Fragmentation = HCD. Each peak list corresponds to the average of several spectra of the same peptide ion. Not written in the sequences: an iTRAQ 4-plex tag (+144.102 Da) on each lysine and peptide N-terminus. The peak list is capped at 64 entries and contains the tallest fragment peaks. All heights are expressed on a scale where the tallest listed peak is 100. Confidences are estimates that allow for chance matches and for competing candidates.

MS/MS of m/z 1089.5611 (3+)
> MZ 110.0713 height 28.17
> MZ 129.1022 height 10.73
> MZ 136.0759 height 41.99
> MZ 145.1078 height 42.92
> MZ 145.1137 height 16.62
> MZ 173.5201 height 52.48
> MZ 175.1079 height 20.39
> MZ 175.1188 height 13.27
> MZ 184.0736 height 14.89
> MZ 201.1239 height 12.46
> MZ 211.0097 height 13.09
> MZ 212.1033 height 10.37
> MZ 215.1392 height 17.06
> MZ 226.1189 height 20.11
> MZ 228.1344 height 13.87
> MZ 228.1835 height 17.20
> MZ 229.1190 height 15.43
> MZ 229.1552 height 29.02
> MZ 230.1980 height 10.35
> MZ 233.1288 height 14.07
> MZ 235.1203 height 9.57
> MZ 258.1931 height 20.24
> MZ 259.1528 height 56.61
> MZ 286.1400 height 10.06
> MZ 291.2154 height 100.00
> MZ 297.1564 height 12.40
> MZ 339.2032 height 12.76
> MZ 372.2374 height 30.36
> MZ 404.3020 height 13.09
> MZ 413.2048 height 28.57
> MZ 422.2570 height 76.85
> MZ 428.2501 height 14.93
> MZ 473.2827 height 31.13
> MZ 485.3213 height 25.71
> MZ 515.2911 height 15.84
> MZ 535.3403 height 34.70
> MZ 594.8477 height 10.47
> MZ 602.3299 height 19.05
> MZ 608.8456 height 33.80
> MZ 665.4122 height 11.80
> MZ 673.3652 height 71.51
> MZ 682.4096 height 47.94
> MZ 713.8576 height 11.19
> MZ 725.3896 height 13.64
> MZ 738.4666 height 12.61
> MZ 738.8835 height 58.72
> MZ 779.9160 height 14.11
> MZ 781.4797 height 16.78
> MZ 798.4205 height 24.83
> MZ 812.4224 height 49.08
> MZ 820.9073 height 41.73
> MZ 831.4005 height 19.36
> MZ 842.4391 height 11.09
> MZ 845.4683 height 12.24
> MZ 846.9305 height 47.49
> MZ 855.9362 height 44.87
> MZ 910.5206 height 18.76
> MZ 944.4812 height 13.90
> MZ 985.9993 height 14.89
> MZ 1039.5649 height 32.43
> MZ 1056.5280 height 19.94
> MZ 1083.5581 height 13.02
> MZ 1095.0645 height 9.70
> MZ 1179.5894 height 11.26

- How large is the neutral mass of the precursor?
  Subtract 1.00728 from the m/z and multiply the result by 3: 3265.661 Da.

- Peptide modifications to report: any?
  None.

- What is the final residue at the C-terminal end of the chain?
  K (lysine).

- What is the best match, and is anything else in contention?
  NITEDNIKEMFSPYGTVEEVFIMK (confidence 99%)

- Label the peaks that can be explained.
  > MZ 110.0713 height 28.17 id ?
> MZ 129.1022 height 10.73 id ?
> MZ 136.0759 height 41.99 id Imm-Y
> MZ 145.1078 height 42.92 id whole tag
> MZ 145.1137 height 16.62 id ?
> MZ 173.5201 height 52.48 id ?
> MZ 175.1079 height 20.39 id ?
> MZ 175.1188 height 13.27 id ?
> MZ 184.0736 height 14.89 id ?
> MZ 201.1239 height 12.46 id int(TV)
> MZ 211.0097 height 13.09 id ?
> MZ 212.1033 height 10.37 id ?
> MZ 215.1392 height 17.06 id int(IT)
> MZ 226.1189 height 20.11 id ?
> MZ 228.1344 height 13.87 id int(NI)
> MZ 228.1835 height 17.20 id ?
> MZ 229.1190 height 15.43 id int(VE)
> MZ 229.1552 height 29.02 id ?
> MZ 230.1980 height 10.35 id ?
> MZ 233.1288 height 14.07 id ?
> MZ 235.1203 height 9.57 id ?
> MZ 258.1931 height 20.24 id ?
> MZ 259.1528 height 56.61 id b1
> MZ 286.1400 height 10.06 id ?
> MZ 291.2154 height 100.00 id y1
> MZ 297.1564 height 12.40 id ?
> MZ 339.2032 height 12.76 id ?
> MZ 372.2374 height 30.36 id b2
> MZ 404.3020 height 13.09 id ?
> MZ 413.2048 height 28.57 id ?
> MZ 422.2570 height 76.85 id y2
> MZ 428.2501 height 14.93 id ?
> MZ 473.2827 height 31.13 id b3
> MZ 485.3213 height 25.71 id ?
> MZ 515.2911 height 15.84 id ?
> MZ 535.3403 height 34.70 id y3
> MZ 594.8477 height 10.47 id ?
> MZ 602.3299 height 19.05 id b4
> MZ 608.8456 height 33.80 id b8(2+)
> MZ 665.4122 height 11.80 id ?
> MZ 673.3652 height 71.51 id b9(2+)
> MZ 682.4096 height 47.94 id y4
> MZ 713.8576 height 11.19 id ?
> MZ 725.3896 height 13.64 id ?
> MZ 738.4666 height 12.61 id ?
> MZ 738.8835 height 58.72 id b10(2+)
> MZ 779.9160 height 14.11 id ?
> MZ 781.4797 height 16.78 id y5
> MZ 798.4205 height 24.83 id ?
> MZ 812.4224 height 49.08 id b11(2+)
> MZ 820.9073 height 41.73 id ?
> MZ 831.4005 height 19.36 id b6
> MZ 842.4391 height 11.09 id ?
> MZ 845.4683 height 12.24 id ?
> MZ 846.9305 height 47.49 id b12-H2O(2+)
> MZ 855.9362 height 44.87 id b12(2+)
> MZ 910.5206 height 18.76 id y6
> MZ 944.4812 height 13.90 id b7
> MZ 985.9993 height 14.89 id b14(2+)
> MZ 1039.5649 height 32.43 id y7
> MZ 1056.5280 height 19.94 id ?
> MZ 1083.5581 height 13.02 id p-H2O(3+)
> MZ 1095.0645 height 9.70 id ?
> MZ 1179.5894 height 11.26 id ?